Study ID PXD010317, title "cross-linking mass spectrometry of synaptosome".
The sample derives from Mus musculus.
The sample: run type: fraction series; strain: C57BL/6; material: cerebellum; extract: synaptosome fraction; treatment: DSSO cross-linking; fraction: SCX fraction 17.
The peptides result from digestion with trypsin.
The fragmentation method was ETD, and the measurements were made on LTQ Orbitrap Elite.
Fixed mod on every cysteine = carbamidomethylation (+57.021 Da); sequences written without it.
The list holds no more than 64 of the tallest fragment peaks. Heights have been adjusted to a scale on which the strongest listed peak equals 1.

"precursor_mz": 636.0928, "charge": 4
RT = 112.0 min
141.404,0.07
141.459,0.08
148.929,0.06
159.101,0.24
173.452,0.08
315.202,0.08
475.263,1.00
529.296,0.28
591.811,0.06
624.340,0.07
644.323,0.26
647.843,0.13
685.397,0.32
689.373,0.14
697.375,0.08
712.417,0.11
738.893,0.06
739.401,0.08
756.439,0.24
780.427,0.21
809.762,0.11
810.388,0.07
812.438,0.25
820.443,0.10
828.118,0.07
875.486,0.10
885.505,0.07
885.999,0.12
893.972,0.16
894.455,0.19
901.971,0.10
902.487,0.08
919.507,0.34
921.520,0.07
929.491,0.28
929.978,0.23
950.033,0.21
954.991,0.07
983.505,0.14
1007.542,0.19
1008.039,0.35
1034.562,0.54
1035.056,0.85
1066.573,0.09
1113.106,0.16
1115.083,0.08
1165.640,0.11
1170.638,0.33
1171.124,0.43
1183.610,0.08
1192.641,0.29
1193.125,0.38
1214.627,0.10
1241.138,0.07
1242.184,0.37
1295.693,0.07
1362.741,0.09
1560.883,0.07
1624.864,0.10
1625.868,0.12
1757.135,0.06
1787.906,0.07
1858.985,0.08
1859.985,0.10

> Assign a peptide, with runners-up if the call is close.
VSDRLPAYFVVPTPLPEDDVRR - 99%

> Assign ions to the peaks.
c4+ 475.263; z18++ iso1 1035.056; z18++ 1034.562; c18++ iso1 1008.039; c8+ 919.507; c6+ 685.397; c21++ 1192.641; z4+ 529.296; z16++ 929.491; z5+ 644.323; z14++ 812.438; z1+ 159.101; c7+ 756.439; c17++ 950.033; c14++ 780.427; c18++ 1007.542; z15++ 893.972; z8+ 983.505; z12++ 689.373; c16++ iso1 885.999; c10+ 1165.640; z16+H+ iso1 1859.985; c9+ 1066.573; z13++ iso1 739.401; z2+ 315.202; z16+H+ 1858.985; c16++ 885.505; z13++ 738.893